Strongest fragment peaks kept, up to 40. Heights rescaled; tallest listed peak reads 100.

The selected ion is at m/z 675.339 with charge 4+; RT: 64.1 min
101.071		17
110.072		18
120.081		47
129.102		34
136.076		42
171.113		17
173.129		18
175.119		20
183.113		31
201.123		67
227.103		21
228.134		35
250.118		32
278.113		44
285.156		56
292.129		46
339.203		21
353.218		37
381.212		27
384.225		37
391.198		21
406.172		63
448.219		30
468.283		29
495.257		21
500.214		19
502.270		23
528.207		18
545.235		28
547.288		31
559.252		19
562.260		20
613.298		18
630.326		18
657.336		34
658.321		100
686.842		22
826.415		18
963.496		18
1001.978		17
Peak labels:
- y1 +R, 175.119
- y6, 826.415
- y12^2+, 686.842
- y18^2+, 1001.978
- a2, 201.123
- int PEKL, 468.283
- immonium H, 110.072
- immonium F, 120.081
Best match: EVPEKLPEAADFGTTSSLHFVHMR (confidence 0.60) or another sequence or form (confidence 0.40)
Precursor neutral mass: 2697.327 Da

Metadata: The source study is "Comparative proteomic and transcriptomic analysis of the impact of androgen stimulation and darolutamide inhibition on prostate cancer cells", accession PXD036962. Taxonomy: Homo sapiens. Sample conditions: strain: VCaP; material: prostate cancer cell line. Enzymatic digestion was performed using trypsin. Spectra were recorded on Q Exactive Plus using HCD fragmentation.